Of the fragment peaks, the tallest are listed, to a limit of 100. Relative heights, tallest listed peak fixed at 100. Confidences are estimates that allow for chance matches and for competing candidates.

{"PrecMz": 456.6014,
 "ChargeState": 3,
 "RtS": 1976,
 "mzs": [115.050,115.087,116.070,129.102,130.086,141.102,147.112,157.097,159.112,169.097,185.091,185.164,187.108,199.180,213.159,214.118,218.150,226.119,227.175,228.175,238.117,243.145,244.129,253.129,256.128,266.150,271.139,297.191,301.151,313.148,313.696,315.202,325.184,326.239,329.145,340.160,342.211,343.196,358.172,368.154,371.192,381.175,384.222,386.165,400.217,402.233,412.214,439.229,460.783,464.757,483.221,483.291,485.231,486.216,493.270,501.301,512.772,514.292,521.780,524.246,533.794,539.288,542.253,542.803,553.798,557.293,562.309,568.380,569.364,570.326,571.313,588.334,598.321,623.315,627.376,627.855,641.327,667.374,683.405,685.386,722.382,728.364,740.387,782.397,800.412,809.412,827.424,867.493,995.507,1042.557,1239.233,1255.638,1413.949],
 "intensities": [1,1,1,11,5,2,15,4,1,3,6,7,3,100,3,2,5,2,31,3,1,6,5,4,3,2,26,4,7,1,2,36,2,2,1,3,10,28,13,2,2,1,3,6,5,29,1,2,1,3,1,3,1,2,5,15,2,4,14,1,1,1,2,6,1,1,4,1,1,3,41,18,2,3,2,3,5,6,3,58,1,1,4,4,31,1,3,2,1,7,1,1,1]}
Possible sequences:
1) LIVK[GG]DPSVSPAK 99%
Modified residues: a diglycine remnant of ubiquitin on K4; Theoretical neutral mass: 1366.7820 Da; Precursor error: +0.3 ppm; Bond coverage: 11 of 11; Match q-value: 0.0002; Order not fixed by the main ion series: none
Ion assignments: a2 = 199.180, y7 = 685.386, y10++ = 571.313, y3 = 315.202, y8 = 800.412, b2 = 227.175, y4 = 402.233, y7++ = 343.196, y6 = 588.334, y5 = 501.301, y1 = 147.112, y9++ = 521.780, internal-K[GG]D = 358.172, y1-H2O = 129.102, internal-VK[GG] = 342.211, y9 = 1042.557, internal-IV-CO = 185.164, y7-H2O = 667.374, internal-PS = 185.091, y1-NH3 = 130.086, y2 = 218.150, y8-H2O = 782.397, y10-H2O++ = 562.309, internal-PS-CO = 157.097, y3-H2O = 297.191, b5 = 683.405, y6-H2O = 570.326, y4-H2O = 384.222, y11++ = 627.855, internal-SPA = 256.128, internal-IV = 213.159, y5-H2O = 483.291, internal-SV = 187.108, internal-PA = 169.097, internal-PA-CO = 141.102, y9-H2O++ = 512.772, internal-PSVS = 371.192, internal-K[GG]DPS = 542.253, b3 = 326.239, b7 = 867.493, internal-SV-CO = 159.112, internal-SPA-H2O = 238.117, b4 = 568.380

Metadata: The biological material was derived from Arabidopsis thaliana. Sample conditions: material: seedling; treatment: dexamethasone (DEX); dose: 10 uM; time: 6 h; medium: Murashige and Skoog medium; extract: ubiquitin remnant (K-ε-GG) peptide immunoprecipitation. Enzyme: trypsin. The instrument was Q Exactive Plus, and the fragmentation method was HCD.